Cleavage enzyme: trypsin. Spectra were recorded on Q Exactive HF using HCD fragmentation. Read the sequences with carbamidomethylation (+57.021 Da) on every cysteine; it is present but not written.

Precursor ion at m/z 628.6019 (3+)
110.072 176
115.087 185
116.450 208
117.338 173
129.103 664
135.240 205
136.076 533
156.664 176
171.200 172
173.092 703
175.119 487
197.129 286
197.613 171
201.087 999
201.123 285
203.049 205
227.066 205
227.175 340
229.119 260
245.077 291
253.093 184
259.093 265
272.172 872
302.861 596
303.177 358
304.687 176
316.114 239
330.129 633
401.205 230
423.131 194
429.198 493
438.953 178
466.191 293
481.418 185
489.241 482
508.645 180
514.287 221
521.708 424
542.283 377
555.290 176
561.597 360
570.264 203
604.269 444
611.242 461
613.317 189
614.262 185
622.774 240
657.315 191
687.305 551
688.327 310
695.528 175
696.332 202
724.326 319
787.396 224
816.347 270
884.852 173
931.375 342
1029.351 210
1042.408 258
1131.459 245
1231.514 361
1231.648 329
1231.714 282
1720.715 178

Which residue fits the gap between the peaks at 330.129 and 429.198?
Observed 99.069, residue mass 99.068, matched to valine (V).

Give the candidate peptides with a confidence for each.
{"AEEVILAEDET[Phospho]DGEQR": "99%"}

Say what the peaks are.
b2	201.087
a2	173.092
b3	330.129
y6-H3PO4	687.305
b4	429.198
y1	175.119
y4	489.241
y5	604.269
b5	542.283
y2	303.177
y8-H3PO4	931.375
y8-H3PO4++	466.191
y7-H3PO4	816.347
y10-H3PO4	1131.459
y11-H3PO4++	622.774
int AED	316.114
a4	401.205
a5	514.287
y8	1029.351